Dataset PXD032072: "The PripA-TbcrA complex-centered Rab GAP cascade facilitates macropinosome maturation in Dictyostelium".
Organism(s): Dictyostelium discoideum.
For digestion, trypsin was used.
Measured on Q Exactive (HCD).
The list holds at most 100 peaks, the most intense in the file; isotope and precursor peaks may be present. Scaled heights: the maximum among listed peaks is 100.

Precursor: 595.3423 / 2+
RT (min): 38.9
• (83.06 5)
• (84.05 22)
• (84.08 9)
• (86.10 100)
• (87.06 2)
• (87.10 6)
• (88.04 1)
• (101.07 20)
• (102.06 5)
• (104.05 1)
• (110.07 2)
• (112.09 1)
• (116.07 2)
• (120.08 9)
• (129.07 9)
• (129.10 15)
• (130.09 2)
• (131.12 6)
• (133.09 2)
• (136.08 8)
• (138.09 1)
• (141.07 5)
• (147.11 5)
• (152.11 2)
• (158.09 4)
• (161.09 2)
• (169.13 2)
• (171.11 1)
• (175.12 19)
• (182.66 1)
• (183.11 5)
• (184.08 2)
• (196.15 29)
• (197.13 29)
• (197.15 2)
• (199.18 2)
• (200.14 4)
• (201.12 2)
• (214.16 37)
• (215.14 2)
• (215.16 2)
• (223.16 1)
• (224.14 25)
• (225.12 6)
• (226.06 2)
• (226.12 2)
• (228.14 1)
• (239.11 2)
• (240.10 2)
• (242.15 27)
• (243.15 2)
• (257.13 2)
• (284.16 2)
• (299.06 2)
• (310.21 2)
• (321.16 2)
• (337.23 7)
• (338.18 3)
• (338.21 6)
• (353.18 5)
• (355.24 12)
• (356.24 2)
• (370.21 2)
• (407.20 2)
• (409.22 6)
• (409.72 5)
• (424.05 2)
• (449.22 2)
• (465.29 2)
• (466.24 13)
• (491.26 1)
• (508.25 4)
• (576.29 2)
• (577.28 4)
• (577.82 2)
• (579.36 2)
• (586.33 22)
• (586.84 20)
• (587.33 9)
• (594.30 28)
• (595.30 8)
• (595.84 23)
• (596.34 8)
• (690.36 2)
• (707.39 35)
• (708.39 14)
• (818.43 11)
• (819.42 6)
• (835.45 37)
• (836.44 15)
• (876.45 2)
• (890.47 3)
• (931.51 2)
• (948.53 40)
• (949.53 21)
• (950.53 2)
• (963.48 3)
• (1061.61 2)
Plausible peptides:
#1 QLLQLQQYR (99%)
Mods: none
Elemental formula: C53H88N16O15
Precursor error: +7.2 ppm
Share of listed intensity explained: 64%
Backbone bonds with an ion: 6 of 8
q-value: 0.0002
Protein's organism: Dictyostelium discoideum
Order not shown by the fragments: L5-Q6, Q7-Y8
Fragment matches: {"86.10": "L/I immonium", "948.53": "y(7)", "214.16": "a(2)", "835.45": "y(6)", "707.39": "y(5)", "242.15": "b(2)", "224.14": "b(2)-H2O", "84.05": "Q-NH3 immonium", "586.33": "p-H2O++", "949.53": "y(7) isotope", "101.07": "a(1)", "586.84": "p-H2O++ isotope", "175.12": "y(1)", "836.44": "y(6) isotope", "708.39": "y(5) isotope", "466.24": "y(3)", "355.24": "b(3)", "136.08": "Y immonium", "337.23": "b(3)-H2O", "225.12": "b(2)-NH3", "87.10": "L/I immonium isotope", "338.21": "b(3)-NH3", "577.28": "y(4)-NH3", "158.09": "y(1)-NH3", "465.29": "b(4)-H2O", "449.22": "y(3)-NH3", "370.21": "internal QLQ", "950.53": "y(7) 2nd isotope", "931.51": "y(7)-NH3", "579.36": "b(5)-NH3", "690.36": "y(5)-NH3", "1061.61": "y(8)", "243.15": "b(2) isotope", "321.16": "y(2)-NH3", "576.29": "y(4)-H2O", "215.16": "a(2) isotope", "356.24": "b(3) isotope", "257.13": "internal QQ", "112.09": "R-NH3 immonium"}